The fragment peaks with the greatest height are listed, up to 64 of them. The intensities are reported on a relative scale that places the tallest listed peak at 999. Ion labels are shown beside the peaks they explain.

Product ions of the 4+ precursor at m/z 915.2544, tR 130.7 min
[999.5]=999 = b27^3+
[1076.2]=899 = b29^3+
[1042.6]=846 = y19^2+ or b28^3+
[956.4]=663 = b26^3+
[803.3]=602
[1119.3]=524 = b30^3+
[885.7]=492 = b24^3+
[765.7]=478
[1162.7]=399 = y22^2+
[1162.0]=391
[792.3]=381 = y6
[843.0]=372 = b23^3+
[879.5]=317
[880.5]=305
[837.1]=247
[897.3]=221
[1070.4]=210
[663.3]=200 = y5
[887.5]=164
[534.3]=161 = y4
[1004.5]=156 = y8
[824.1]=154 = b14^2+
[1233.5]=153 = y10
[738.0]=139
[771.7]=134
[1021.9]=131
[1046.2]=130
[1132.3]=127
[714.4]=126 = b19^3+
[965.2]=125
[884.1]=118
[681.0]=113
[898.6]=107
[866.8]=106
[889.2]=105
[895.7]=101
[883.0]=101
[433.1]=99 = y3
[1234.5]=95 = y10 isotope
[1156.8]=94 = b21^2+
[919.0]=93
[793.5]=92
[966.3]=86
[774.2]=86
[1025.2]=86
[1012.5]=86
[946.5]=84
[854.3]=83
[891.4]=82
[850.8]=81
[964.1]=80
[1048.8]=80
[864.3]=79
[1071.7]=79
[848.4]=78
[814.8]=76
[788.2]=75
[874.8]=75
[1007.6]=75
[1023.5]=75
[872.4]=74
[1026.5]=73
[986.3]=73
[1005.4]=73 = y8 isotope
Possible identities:
1. [TMT6plex]-RDELLAQHAAGALALPALVATLTQVIEETEER | 0.98
PTMs: a TMT 6/10/11-plex tag on the N-terminus
Calculated monoisotopic mass: 3656.9940 Da
Bond coverage: 12 of 31
Neutral mass: 3656.988 Da
Order not shown by the fragments: R1-A10, G11-A14, L15-V19, A20-T21, V25-I26, E31-R32

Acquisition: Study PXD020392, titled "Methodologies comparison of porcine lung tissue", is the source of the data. The sample was obtained from Sus scrofa domesticus. The study compares lung proteomes of control pigs and pigs that breathed hydrogen sulfide, using this as a test case for MS2, SPS-MS3 and real-time-search MS3 acquisition of TMT-labelled peptides. All conditions are pooled in one TMT 11-plex, so each run holds a mix of control and H2S samples and differs only in acquisition method. Sample details: material: lung tissue; tmt mix: control and hydrogen sulfide inhalation lung samples; fraction: fraction 4. The digest was prepared with trypsin. Instrument and fragmentation method: Orbitrap Fusion Lumos, CID. Fragment m/z values are accurate only to about 0.5.